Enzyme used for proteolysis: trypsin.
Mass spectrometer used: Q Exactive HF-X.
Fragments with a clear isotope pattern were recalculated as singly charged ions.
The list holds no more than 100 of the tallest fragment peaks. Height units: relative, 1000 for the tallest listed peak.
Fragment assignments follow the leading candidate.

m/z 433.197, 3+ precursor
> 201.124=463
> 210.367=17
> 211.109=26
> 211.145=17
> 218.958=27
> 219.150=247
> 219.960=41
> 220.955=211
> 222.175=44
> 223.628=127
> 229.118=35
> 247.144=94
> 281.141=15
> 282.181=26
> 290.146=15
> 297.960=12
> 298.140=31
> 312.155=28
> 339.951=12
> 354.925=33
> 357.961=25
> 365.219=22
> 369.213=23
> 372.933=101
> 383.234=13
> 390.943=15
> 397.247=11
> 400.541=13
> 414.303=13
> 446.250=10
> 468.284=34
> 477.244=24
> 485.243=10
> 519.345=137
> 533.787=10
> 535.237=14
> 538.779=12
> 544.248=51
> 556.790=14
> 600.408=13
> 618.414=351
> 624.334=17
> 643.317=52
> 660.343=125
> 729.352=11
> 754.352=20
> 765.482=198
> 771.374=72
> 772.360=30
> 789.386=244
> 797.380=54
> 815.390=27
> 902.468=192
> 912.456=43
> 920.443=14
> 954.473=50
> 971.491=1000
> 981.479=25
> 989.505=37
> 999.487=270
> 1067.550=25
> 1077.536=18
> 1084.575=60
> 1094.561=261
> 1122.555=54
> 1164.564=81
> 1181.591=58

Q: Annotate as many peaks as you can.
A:
- 201.124: a2
- 211.109: b2-H2O
- 223.628: y3++
- 229.118: b2
- 281.141: y4++
- 290.146: y2
- 298.140: b3-H3PO4
- 400.541: parent-H3PO4+++
- 446.250: y3
- 535.237: y8++
- 544.248: y4-NH3
- 643.317: y5-NH3
- 660.343: y5
- 771.374: y6-H2O
- 772.360: y6-NH3
- 789.386: y6
- 902.468: y7
- 971.491: y8-H3PO4
- 1084.575: y9-H3PO4

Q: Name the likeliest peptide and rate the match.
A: DLS[Phospho]LEVDRDR
Probability: 99%